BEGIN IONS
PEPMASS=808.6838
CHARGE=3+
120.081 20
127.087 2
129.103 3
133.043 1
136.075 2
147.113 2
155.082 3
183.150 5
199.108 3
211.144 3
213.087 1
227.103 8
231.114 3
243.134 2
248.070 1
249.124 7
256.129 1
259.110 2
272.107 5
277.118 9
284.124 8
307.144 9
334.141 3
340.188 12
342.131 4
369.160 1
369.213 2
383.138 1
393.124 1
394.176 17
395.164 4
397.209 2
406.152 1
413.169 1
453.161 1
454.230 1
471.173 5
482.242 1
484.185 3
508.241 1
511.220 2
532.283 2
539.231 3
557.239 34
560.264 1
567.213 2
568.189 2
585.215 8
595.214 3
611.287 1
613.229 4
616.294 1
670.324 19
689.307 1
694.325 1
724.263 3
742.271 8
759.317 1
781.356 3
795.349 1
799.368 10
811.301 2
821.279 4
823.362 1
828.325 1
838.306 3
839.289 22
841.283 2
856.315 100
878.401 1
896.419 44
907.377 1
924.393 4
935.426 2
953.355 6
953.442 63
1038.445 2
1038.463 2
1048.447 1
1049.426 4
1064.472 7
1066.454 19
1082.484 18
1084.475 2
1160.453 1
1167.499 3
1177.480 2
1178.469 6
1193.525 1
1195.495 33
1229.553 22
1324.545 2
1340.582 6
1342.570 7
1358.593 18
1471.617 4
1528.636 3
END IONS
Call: C[+39.9949]KPDEENPLEFEGPEIYSC[+57.0215]K - 0.75
Observed mass: 2423.030 Da
Explained peaks:
F immonium	120.08
internal GP-CO	127.09
y1-H2O+	129.10
C(cam) immonium	133.04
Y immonium	136.08
y1+	147.11
internal GP	155.08
internal PL-CO	183.15
internal PE-CO	199.11
internal PL	211.14
internal PD	213.09
internal PE	227.10
internal LE	243.13
internal SC[+57.0215]	248.07
internal EF-CO	249.12
internal EF-H2O	259.11
b2+	272.11
internal EF	277.12
internal EGP	284.12
y2+	307.14
internal FEG	334.14
internal PLE	340.19
internal PDE	342.13
b3+	369.16
y3+	394.18
internal GPEI	397.21
internal EGPE	413.17
internal ENPL	454.23
internal PDEE	471.17
b4+	484.19
y4-H2O+	539.23
y4+	557.24
internal PDEEN	585.22
b5-H2O+	595.21
b5+	613.23
y5+	670.32
b6-H2O+	724.26
b6+	742.27
y6-H2O+	781.36
y6+	799.37
a7+	828.33
b7-H2O+	838.31
b7-NH3+	839.29
b7+	856.32
y7-H2O+	878.40
y7+	896.42
y8-H2O+	935.43
y8+	953.44
a9+	1038.46
b9-H2O+	1048.45
b9-NH3+	1049.43
y9-H2O+	1064.47
b9+	1066.45
y9+	1082.48
a10+	1167.50
b10-H2O+	1177.48
b10-NH3+	1178.47
b10+	1195.50
y10+	1229.55
b11-H2O+	1324.55
y11-H2O+	1340.58
b11+	1342.57
y11+	1358.59
b12+	1471.62
b13+	1528.64

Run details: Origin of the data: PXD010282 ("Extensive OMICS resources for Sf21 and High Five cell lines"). Species listed for the study: Spodoptera frugiperda and Trichoplusia ni. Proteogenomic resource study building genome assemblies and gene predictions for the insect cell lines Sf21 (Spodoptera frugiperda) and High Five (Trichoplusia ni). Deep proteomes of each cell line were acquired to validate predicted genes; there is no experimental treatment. Conditions of this sample: strain: High Five; material: cells; extract: tryptic peptides, high pH reversed-phase prefractionated; method: MaxQuant Andromeda peak list, HCD FTMS. The sample was digested using trypsin. Where isotope peaks gave a fragment's charge, it was converted to its singly charged m/z.